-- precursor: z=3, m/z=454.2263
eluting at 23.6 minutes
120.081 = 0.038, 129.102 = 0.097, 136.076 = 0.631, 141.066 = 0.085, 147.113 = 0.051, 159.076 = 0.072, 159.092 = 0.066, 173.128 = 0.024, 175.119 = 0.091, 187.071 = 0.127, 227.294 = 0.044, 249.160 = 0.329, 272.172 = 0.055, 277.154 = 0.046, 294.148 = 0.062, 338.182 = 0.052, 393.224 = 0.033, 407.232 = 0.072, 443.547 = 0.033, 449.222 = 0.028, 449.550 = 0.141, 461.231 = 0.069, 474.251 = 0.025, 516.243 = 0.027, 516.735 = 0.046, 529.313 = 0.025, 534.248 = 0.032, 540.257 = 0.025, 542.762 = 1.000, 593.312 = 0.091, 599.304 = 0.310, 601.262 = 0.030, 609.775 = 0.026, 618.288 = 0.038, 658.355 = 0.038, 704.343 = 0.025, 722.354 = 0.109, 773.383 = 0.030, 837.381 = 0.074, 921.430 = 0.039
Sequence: YIYNREEFAR - secure, 99%
Modifications: none
Formula: C62H89N17O18
Matched intensity: 61%
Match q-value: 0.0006
Protein match: HLA class II histocompatibility antigen, DP beta 1 chain (HLA-DPB1, P04440)
Taxon: Homo sapiens
Observed mass: 1359.657 Da
Marked peaks:
120.081 = 0.038 immonium F, 129.102 = 0.097 none, 136.076 = 0.631 immonium Y, 141.066 = 0.085 none, 147.113 = 0.051 none, 159.076 = 0.072 none, 159.092 = 0.066 none, 173.128 = 0.024 none, 175.119 = 0.091 y1, 187.071 = 0.127 none, 227.294 = 0.044 none, 249.160 = 0.329 a2, 272.172 = 0.055 none, 277.154 = 0.046 b2, 294.148 = 0.062 none, 338.182 = 0.052 none, 393.224 = 0.033 y3, 407.232 = 0.072 none, 443.547 = 0.033 none, 449.222 = 0.028 none, 449.550 = 0.141 none, 461.231 = 0.069 y7^2, 474.251 = 0.025 none, 516.243 = 0.027 none, 516.735 = 0.046 none, 529.313 = 0.025 none, 534.248 = 0.032 y8-NH3^2, 540.257 = 0.025 none, 542.762 = 1.000 y8^2, 593.312 = 0.091 none, 599.304 = 0.310 y9^2, 601.262 = 0.030 none, 609.775 = 0.026 none, 618.288 = 0.038 none, 658.355 = 0.038 none, 704.343 = 0.025 none, 722.354 = 0.109 none, 773.383 = 0.030 none, 837.381 = 0.074 none, 921.430 = 0.039 none
Probably co-isolated: ADEWLM(ox)K (2+, m/z 454.71): y1 147.113, b2 187.071, y2 294.148, y3 407.232, y4 593.312, y5 722.354, y6 837.381

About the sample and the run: The sample analysed here came from Homo sapiens. For digestion, trypsin was used. How were the spectra acquired? On Orbitrap Exploris 480, using HCD.